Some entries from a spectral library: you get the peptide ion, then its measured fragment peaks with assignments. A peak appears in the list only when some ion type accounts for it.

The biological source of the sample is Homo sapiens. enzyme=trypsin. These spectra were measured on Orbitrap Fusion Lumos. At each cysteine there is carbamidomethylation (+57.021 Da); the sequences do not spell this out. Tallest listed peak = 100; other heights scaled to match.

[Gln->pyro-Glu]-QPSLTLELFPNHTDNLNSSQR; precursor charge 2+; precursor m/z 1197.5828
175.120 11 y1+
296.121 11 b3+
381.215 16 a4+
409.206 14 b4+
492.244 45 b5-H2O+
510.258 43 b5+
605.328 40 b6-H2O+
623.340 17 b6+
691.819 21 y12++
752.384 31 b7+
765.353 16 y13++
818.418 21 y7+
933.435 15 y8+
1034.495 23 y9+
1171.546 15 y10+
1189.078 13 prec-NH3++
1285.574 12 y11+
1382.635 100 y12+
1529.682 21 y13+
Estimated confidence: 0.99

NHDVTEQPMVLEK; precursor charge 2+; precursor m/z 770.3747
130.085 13 y1-NH3+
147.112 22 y1+
224.114 14 a2+
229.100 10 PM internal
235.082 53 b2-NH3+
243.134 5 LE internal
252.108 100 b2+
258.144 19 y2-H2O+
276.154 19 y2+
328.168 19 PMV internal
349.125 10 b3-H2O+
350.109 33 b3-NH3+
359.156 5 TEQ internal
367.136 52 b3+
389.240 35 y3+
412.680 9 b7++
438.210 8 a4+
441.252 8 PMVL internal
449.177 10 b4-NH3+
461.207 19 b8++
466.204 27 b4+
488.307 13 y4+
549.242 5 b5-H2O+
550.223 5 b5-NH3+
567.255 10 b5+
570.298 9 PMVLE internal
678.287 8 b6-H2O+
679.262 5 b6-NH3+
696.297 14 b6+
716.401 68 y6+
761.863 14 prec-NH3++
806.342 6 b7-H2O+
807.333 11 b7-NH3+
824.353 52 b7+
827.434 13 y7-NH3+
844.463 7 y7+
973.500 11 y8+
1052.446 17 b9+
1074.550 39 y9+
1134.493 6 b10-NH3+
1151.515 14 b10+
1173.618 27 y10+
1288.645 48 y11+
Estimated confidence: 0.99

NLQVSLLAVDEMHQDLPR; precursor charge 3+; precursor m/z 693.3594
173.128 9 SL-CO internal
175.119 6 y1+
183.112 19 SL-H2O internal
200.139 100 a2+
201.123 9 SL internal
211.108 5 b2-NH3+
228.134 31 b2+
242.149 8 LQ internal
272.171 23 y2+
297.156 8 QVS-H2O internal
314.207 18 SLL internal
315.166 4 QVS internal
338.182 5 b3-H2O+
339.167 9 b3-NH3+
356.193 43 b3+
385.253 36 y3+
455.261 6 b4+
500.283 20 y4+
570.759 10 y9++
620.294 11 y10++
628.342 22 y5+
655.812 26 y11++
712.354 27 y12++
765.401 31 y6+
768.896 8 y13++
812.411 24 y14++
812.913 30 y14++ 13C
861.945 18 y15++
896.440 16 y7+
916.972 6 y16-H2O++
917.463 11 y16-NH3++
925.976 6 y16++
1025.485 21 y8+
1140.510 62 y9+
1239.578 48 y10+
1310.615 51 y11+
1423.709 16 y12+
1623.814 7 y14+
Estimated confidence: 0.99

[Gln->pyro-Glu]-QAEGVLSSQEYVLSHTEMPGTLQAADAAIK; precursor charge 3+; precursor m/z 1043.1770
183.076 7 b2+
187.071 47 EG internal
312.118 21 b3+
369.140 100 b4+
402.272 18 y4+
440.214 89 a5+
468.208 83 b5+
517.299 7 y5+
578.321 15 y12++
581.292 18 b6+
588.334 7 y6+
659.368 17 y7+
787.423 14 y8+
1058.572 12 y11+
1123.076 8 y21++
1155.633 80 y12+
1187.094 8 y22++
1261.589 10 b24-H2O++
1265.610 9 y24-NH3++
1274.111 32 y24++
1286.657 10 y13+
1287.664 11 y13+ 13C
1330.659 37 y25++
1415.703 12 y14+
1516.746 15 y15+
1653.821 13 y16+
1740.833 15 y17+
1841.820 8 b17+
1972.875 10 b18+
Estimated confidence: 0.99